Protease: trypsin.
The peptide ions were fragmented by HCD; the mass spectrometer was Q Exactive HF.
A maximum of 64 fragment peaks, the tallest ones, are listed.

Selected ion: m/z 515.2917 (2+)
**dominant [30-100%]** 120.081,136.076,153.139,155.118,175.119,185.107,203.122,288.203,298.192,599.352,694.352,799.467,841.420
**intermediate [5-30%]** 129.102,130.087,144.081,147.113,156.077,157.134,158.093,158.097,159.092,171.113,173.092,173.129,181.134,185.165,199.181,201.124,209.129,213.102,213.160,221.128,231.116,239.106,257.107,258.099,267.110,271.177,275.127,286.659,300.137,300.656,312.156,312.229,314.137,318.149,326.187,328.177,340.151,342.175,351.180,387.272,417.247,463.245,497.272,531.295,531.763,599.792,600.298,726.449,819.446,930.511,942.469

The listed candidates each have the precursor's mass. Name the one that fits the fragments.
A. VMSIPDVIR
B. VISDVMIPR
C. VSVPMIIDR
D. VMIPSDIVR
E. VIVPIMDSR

A. b and y ions matched in the spectrum: 8 for A, 3 for B, 2 for C, 5 for D and 4 for E.

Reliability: high
Annotated peaks: 158.093 (y1-NH3), 175.119 (y1), 203.122 (a2), 231.116 (b2), 271.177 (y2-NH3), 288.203 (y2), 300.137 (b3-H2O), 312.156 (internal PDV), 318.149 (b3), 387.272 (y3), 599.352 (y5), 799.467 (y7), 930.511 (y8)